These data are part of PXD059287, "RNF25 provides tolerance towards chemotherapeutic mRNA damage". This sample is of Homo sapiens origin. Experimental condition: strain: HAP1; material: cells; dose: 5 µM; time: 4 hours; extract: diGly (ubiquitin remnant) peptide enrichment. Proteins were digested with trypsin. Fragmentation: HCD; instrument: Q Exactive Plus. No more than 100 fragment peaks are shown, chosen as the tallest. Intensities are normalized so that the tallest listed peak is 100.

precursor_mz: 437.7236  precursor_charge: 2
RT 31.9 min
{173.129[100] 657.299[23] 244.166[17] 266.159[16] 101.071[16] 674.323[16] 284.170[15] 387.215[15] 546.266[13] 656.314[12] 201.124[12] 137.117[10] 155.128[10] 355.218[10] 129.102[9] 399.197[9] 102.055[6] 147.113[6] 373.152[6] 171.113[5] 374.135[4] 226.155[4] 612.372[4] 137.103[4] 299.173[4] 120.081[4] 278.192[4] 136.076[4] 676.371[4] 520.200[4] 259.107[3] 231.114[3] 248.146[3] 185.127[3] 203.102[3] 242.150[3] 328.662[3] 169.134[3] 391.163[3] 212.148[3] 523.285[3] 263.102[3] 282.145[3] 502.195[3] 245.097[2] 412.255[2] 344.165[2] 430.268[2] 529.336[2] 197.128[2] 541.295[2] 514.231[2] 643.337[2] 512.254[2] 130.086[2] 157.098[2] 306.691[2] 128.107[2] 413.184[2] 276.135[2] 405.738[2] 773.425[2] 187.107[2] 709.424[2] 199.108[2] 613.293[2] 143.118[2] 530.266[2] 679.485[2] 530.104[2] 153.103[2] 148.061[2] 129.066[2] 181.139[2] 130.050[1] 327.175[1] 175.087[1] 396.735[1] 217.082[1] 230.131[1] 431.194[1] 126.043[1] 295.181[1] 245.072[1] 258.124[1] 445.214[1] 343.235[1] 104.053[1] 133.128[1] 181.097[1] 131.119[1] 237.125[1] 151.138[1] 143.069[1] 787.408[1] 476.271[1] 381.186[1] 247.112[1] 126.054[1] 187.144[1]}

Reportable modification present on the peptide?
Yes (a heavy SILAC label on K7).

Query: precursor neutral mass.
It is 873.433 Da, since (m/z − 1.00728) × 2 gives that value.

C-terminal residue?
K, that is, lysine.

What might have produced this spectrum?
SLQFDEK(+8)
Estimated confidence: very high

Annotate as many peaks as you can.
101.07 -> Q immonium; 102.06 -> E immonium; 120.08 -> F immonium; 137.12 -> y1-H2O; 155.13 -> y1; 173.13 -> a2; 201.12 -> b2; 242.15 -> internal-LQ; 263.10 -> internal-FD; 266.16 -> y2-H2O; 276.14 -> internal-QF; 284.17 -> y2; 328.66 -> y5-H2O++; 381.19 -> y3-H2O; 391.16 -> internal-QFD; 399.20 -> y3; 520.20 -> internal-QFDE; 546.27 -> y4; 656.31 -> y5-H2O; 657.30 -> y5-NH3; 674.32 -> y5; 787.41 -> y6

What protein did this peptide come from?
RPA-interacting protein (RPAIN, Q86UA6), residues 115 to 121.

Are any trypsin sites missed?
The peptide contains none.